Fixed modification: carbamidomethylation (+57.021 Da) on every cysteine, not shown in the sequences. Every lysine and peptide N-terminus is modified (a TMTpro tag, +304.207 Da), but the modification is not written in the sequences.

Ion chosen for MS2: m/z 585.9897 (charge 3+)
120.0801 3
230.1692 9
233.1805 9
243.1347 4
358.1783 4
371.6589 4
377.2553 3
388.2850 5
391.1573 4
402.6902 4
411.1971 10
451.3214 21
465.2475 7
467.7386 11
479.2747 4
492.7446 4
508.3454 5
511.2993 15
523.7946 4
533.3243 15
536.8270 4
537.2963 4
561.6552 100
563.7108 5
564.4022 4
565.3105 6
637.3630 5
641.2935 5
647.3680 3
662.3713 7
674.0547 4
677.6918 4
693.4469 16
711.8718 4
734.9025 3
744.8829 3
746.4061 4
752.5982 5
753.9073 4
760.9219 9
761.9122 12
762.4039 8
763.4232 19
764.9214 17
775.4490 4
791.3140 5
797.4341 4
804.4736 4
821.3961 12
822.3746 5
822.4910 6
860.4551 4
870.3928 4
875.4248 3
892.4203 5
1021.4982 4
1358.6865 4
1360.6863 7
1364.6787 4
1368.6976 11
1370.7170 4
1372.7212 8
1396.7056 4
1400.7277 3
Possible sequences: {"CQNNLEEIK": "99%"}
Monoisotopic mass: 1754.9482 Da; Precursor mass error: -0.5 ppm; Bonds covered: 6 of 8; Source protein: Dystonin (DST, Q03001); Location: 4974-4982; Organism: Homo sapiens; Order taken from the database: Q2-N4
Fragment matches:
- 451.3214: y1
- 465.2475: b1
- 564.4022: y2
- 565.3105: a2
- 637.3630: y8-H2O++
- 693.4469: y3
- 804.4736: y4-H2O
- 821.3961: b4
- 822.4910: y4

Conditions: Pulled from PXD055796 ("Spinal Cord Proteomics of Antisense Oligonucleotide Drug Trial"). Derived from Homo sapiens. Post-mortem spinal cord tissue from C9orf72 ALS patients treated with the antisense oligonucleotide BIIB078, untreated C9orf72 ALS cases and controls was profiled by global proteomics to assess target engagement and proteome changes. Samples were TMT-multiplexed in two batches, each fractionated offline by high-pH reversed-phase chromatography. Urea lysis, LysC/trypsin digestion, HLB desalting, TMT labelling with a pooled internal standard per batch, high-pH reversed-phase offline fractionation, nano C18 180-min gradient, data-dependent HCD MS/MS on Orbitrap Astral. The sample: run type: fraction series; material: spinal cord tissue; extract: high-pH reversed-phase peptide fraction; fraction: 62. Enzyme used for proteolysis: trypsin. These are HCD spectra acquired on Orbitrap Astral.